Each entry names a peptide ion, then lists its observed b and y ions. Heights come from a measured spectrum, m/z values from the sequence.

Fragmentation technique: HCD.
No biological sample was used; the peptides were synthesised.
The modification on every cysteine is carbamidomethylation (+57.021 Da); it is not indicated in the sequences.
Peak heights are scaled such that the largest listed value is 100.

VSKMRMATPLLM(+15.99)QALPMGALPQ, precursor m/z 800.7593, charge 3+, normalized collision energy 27
[147.08, 14] y1
[244.13, 100] y2
[357.21, 4] y3
[614.85, 1] b11^2+
[616.31, 1] y6
[688.37, 1] b12^2+
[713.37, 3] y7
[752.40, 3] b13^2+
[787.91, 7] b14^2+
[844.46, 11] b15^2+
[905.47, 3] b8
[978.02, 1] y18^2+
[987.01, 3] b18^2+
[1022.53, 17] b19^2+
[1079.07, 27] b20^2+
[1375.73, 2] b12
[1687.91, 5] b15

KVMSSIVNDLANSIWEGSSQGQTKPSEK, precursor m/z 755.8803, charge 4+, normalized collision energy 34
[147.11, 21] y1
[228.17, 5] b2
[276.16, 3] y2
[359.21, 11] b3
[363.19, 8] y3
[430.24, 3] b8^2+
[446.24, 7] b4
[460.24, 100] y4
[487.75, 17] b9^2+
[533.28, 10] b5
[545.28, 8] y10^2+
[579.81, 4] b11^2+
[588.34, 15] y5
[588.80, 7] y11^2+
[617.31, 39] y12^2+
[646.36, 51] b6
[680.35, 11] b13^2+
[681.83, 32] y13^2+
[689.38, 17] y6
[745.43, 32] b7
[774.87, 76] y14^2+
[831.41, 18] y15^2+
[859.47, 11] b8
[874.46, 25] y8
[874.93, 16] y16^2+
[922.96, 5] b17^2+
[931.95, 21] y17^2+
[967.47, 17] y18^2+
[974.50, 63] b9
[1002.52, 7] y9
[1087.58, 10] b10
[1089.55, 17] y10
[1158.62, 9] b11
[1176.59, 6] y11
[1233.61, 27] y12
[1362.65, 13] y13
[1548.73, 11] y14

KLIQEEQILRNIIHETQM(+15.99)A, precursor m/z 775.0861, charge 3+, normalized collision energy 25
[237.09, 78] y2
[242.19, 23] b2
[355.27, 25] b3
[365.15, 33] y3
[466.20, 33] y4
[626.37, 12] b10^2+
[683.40, 16] b11^2+
[732.30, 54] y6
[739.94, 50] b12^2+
[796.48, 88] b13^2+
[845.38, 18] y7
[856.44, 21] y14^2+
[865.01, 71] b14^2+
[920.96, 20] y15^2+
[929.53, 92] b15^2+
[980.05, 41] b16^2+
[984.99, 58] y16^2+
[1041.54, 84] y17^2+
[1044.08, 54] b17^2+
[1098.08, 100] y18^2+

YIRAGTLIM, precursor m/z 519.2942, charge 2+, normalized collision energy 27
[150.06, 38] y1
[263.14, 16] y2
[277.15, 1] b2
[331.68, 1] b6^2+
[376.23, 1] y3
[388.23, 5] b7^2+
[433.26, 3] b3
[444.77, 1] b8^2+
[504.29, 1] b4
[561.31, 1] b5
[662.36, 10] b6
[761.43, 6] y7
[775.45, 100] b7
[874.52, 1] y8
[888.53, 48] b8